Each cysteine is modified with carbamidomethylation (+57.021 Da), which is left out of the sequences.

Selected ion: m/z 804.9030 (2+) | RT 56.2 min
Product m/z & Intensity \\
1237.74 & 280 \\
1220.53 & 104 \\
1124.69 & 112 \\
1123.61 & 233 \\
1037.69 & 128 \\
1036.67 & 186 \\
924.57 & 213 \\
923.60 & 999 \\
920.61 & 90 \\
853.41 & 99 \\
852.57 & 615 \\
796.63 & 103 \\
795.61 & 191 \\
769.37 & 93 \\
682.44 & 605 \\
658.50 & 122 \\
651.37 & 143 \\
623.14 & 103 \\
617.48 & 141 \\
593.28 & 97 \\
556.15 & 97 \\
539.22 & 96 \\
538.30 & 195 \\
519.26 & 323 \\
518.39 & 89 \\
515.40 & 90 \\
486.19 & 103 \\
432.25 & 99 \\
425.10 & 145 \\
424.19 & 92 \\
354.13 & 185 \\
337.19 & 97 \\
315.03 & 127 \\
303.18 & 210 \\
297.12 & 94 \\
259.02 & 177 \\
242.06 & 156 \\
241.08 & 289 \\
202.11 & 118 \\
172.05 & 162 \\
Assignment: NGSLNSIAGIYSEQR
Match confidence: 99%
Formula: C67H109N21O25 | Precursor mass error: +0.7 ppm | Organism: Methylorubrum extorquens | Measured neutral mass: 1607.791 Da | Residues the ladder does not order: N1-G2, Q14-R15
Annotation: b_2 172.05, b_3-H2O 241.08, b_3 259.02, y_2 303.18, b_4-H2O 354.13, y_3 432.25, b_5 486.19, y_4 519.26, b_6-NH3 556.15, a_7 658.50, y_5 682.44, y_6 795.61, y_6 13C 796.63, y_7 852.57, y_7 13C 853.41, y_8 923.60, y_8 13C 924.57, y_9 1036.67, y_9 13C 1037.69, y_10 1123.61, y_10 13C 1124.69, y_11 1237.74

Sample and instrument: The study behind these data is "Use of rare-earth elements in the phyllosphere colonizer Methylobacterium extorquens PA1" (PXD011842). Material from Methylorubrum extorquens PA1 was analysed. The sample: strain: PA1; material: bacterial cells. Protease for the digest: trypsin. The peptide ions were fragmented by HCD; the mass spectrometer was Orbitrap Fusion. Fragments were measured at unit resolution, so match them within 0.5 m/z.